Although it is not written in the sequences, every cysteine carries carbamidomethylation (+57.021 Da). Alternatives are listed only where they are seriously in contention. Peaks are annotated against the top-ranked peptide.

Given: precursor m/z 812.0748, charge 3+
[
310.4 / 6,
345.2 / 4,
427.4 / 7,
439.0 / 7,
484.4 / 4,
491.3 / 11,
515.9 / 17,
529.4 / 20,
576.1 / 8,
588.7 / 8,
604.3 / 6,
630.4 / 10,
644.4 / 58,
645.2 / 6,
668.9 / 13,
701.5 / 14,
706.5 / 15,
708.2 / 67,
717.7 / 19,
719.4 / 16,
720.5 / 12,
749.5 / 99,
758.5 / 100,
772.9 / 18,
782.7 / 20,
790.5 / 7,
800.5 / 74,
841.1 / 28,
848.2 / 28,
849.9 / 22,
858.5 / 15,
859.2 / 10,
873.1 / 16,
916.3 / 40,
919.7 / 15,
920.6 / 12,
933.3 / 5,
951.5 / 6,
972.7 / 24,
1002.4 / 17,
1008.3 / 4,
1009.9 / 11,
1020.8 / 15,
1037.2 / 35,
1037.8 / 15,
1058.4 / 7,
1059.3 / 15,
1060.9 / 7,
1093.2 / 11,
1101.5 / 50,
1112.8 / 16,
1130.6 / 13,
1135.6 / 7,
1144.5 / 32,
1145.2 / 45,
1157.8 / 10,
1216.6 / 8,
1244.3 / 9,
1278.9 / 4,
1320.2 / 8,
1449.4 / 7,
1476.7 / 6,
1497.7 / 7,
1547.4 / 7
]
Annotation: {"y3-NH3": 345.2, "y4": 491.3, "y5": 604.3, "y11-H2O(2+)": 630.4, "y6-H2O or a6": 701.5, "b12(2+)": 708.2, "y6": 719.4, "b13-H2O(2+)": 749.5, "b13(2+)": 758.5, "b15-NH3(2+) or b15-H2O(2+)": 849.9, "b15(2+)": 858.5, "b16(2+)": 916.3, "y8": 919.7, "b17(2+)": 972.7, "y9-H2O": 1002.4, "y9": 1020.8, "b18(2+)": 1037.2, "b9": 1058.4, "b19(2+)": 1101.5, "b20-H2O(2+)": 1135.6, "b20(2+)": 1144.5, "b10": 1157.8, "b13-H2O": 1497.7}
Leading candidate: (+26)-HLSDHLSELVEQTLSDLEQSK [probable, 85%]; else another sequence or form [outside chance, 15%]
PTMs: an acetaldehyde adduct on the N-terminus
Precursor mass error: +0.1 ppm
Source protein: U5 small nuclear ribonucleoprotein 200 kDa helicase (SNRNP200, O75643)
Position in protein: 1780-1800
Order not shown by the fragments: H1-L9, E11-Q12, L14-S15

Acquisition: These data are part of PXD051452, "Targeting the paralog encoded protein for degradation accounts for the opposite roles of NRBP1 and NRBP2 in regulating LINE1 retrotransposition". The sample comes from Homo sapiens. The sample: strain: MCF-7; material: cells; extract: immunoprecipitate, in-gel trypsin digest. Protein cleavage by trypsin. Low-resolution MS/MS; allow 0.5 m/z on fragment masses.